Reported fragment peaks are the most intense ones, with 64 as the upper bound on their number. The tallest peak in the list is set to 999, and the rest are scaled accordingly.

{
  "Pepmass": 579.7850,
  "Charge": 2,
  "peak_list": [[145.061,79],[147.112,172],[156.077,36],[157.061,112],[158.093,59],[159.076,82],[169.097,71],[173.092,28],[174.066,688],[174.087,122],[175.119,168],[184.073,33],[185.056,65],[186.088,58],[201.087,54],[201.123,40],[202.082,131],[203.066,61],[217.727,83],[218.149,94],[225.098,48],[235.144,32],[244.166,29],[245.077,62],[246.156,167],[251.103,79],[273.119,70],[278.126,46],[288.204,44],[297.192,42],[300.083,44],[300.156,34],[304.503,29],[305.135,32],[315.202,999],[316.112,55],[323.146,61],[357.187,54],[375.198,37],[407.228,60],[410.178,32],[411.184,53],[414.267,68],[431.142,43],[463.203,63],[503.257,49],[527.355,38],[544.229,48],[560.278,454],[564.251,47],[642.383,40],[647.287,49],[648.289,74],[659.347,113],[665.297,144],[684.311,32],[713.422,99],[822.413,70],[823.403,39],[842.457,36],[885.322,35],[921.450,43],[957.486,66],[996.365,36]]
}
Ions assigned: 147.11 [y1+], 218.15 [y2+], 315.20 [y3+], 414.27 [y4+], 527.36 [y5+], 642.38 [y6+], 713.42 [y7+], 842.46 [y8+], 957.49 [y9+], 202.08 [b2+], 201.12 [y2-NH3+], 297.19 [y3-H2O+], 184.07 [b2-H2O+], 185.06 [b2-NH3+], 300.08 [b3-NH3+], 174.09 [a2+], 300.16 [int(ADL)], 316.11 [int(DEA)], 431.14 [int(DEAD)]
Candidate: NSDEADLVPAK
Posterior probability: 0.99
Mass error: -0.8 ppm
Explained intensity: 37%
Protein: Chromobox protein homolog 1 (CBX1, P83916)
Position in protein: 140-150
Organism: Homo sapiens

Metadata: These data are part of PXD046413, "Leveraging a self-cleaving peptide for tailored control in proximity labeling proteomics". The analysed material came from Homo sapiens. Sample conditions: material: cells; extract: streptavidin pull-down of biotinylated proteins. The digest was prepared with trypsin. Source instrument: Q Exactive HF. Fragment peaks have been charge-reduced to 1+ wherever their charge could be determined.